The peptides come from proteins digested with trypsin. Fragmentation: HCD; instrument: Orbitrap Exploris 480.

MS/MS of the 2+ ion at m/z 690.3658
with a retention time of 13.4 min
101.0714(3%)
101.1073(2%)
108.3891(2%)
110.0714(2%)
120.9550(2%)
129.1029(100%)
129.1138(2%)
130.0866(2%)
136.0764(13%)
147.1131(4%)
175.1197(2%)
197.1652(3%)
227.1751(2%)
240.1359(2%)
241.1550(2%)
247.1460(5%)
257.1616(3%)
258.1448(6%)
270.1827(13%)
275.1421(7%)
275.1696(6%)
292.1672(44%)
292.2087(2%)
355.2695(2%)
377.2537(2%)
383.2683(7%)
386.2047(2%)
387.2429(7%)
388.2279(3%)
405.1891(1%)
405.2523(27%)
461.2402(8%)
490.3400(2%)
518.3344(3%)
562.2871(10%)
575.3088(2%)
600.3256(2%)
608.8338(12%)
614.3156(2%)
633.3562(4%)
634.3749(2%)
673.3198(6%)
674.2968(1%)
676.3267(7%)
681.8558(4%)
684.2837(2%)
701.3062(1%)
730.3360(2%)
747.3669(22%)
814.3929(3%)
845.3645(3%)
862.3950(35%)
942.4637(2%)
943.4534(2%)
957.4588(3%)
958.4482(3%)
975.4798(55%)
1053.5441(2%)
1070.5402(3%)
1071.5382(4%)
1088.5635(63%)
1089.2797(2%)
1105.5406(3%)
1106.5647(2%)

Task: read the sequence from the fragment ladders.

For the precursor at m/z 690.3658 in charge state 2+, the neutral mass is 1378.717 Da.

y-ion ladder, read starting at the C-terminus, from H2O plus a proton (19.018):
y1 147.1131: +128.0953 = K
y2 275.1696: +128.0565 = Q
y ion 461.2402: +186.0706 = tentatively W, or A + D, or E + G, order unknown
y ion 562.2871: +101.0469 = T
y ion 676.3267: +114.0396 = N
y ion 747.3669: +71.0402 = A
y ion 862.3950: +115.0281 = D
y ion 975.4798: +113.0848 = L/I
y ion 1088.5635: +113.0837 = L/I
Spacing between the final y ion and MH+: 291.16 = tentatively K + Y, order unknown

Beginning at a proton (1.007), read the b ions from the N-terminus:
b2 292.1672: +291.1599 = tentatively K + Y, order unknown
b3 405.2523: +113.0851 = L/I
b4 518.3344: +113.0821 = L/I
b5 633.3562: +115.0218 = D

Sequence with mass gaps: [291.1599]LLDANT[186.0706]QK. L stands for leucine or isoleucine, which have the same mass.

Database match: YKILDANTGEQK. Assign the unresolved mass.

YK accounts for the 291.1599 gap (calc. 291.158).
GE accounts for the 186.0706 gap (calc. 186.064).
Its calculated mass is 1378.709 Da, and the precursor gives 1378.717.

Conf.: near certain
Peak assignments:
101.07	Q immonium
101.11	K immonium
129.10	y1-H2O
130.09	y1-NH3
136.08	Y immonium
147.11	y1
227.18	int IL
257.16	y2-H2O
258.14	y2-NH3
275.14	b2-NH3
275.17	y2
292.17	b2
355.27	int KIL
377.25	a3
386.20	y3-H2O
387.24	b3-H2O
388.23	b3-NH3
405.25	b3
461.24	y4
490.34	a4
518.33	b4
562.29	y5
600.33	y11-NH3^2+
608.83	y11^2+
633.36	b5
676.33	y6
681.86	p-NH3^2+
730.34	y7-NH3
747.37	y7
845.36	y8-NH3
862.40	y8
957.46	y9-H2O
958.45	y9-NH3
975.48	y9
1070.54	y10-H2O
1071.54	y10-NH3
1088.56	y10